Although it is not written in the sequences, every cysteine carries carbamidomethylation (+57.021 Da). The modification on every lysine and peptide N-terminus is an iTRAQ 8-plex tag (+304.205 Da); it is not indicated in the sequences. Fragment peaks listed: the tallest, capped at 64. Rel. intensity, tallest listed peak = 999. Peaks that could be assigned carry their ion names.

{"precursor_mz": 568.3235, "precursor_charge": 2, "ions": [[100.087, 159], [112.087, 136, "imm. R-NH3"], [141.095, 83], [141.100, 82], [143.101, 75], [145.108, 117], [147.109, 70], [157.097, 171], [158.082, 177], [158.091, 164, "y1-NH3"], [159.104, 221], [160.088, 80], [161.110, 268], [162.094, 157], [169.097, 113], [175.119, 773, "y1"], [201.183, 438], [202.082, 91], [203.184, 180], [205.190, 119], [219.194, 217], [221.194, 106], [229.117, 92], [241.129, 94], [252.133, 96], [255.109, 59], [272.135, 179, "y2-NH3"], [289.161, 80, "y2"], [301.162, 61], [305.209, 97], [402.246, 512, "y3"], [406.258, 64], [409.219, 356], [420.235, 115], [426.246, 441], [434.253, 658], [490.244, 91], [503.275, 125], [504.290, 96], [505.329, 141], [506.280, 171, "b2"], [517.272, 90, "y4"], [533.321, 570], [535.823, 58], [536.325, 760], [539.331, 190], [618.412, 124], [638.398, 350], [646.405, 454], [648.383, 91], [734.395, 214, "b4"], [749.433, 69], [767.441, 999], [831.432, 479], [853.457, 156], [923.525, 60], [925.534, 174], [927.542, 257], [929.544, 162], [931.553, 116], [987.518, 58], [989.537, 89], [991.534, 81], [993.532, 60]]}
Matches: {"SNIDLNR": "98%"}
Modified residues: only the fixed ones
Calculated monoisotopic mass: 1134.6300 Da
Mass error: +2.2 ppm
Explained intensity: 18%
Bonds covered: 5 of 6
Protein match: Large ribosomal subunit protein bL20c (rpl20, A0T0F6)
Location: 86-92
Order not shown by the fragments: S1-N2

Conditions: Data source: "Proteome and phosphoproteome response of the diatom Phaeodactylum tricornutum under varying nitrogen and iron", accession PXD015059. This one is from Phaeodactylum tricornutum. Cleaved with trypsin. Spectra were acquired on LTQ Orbitrap Velos.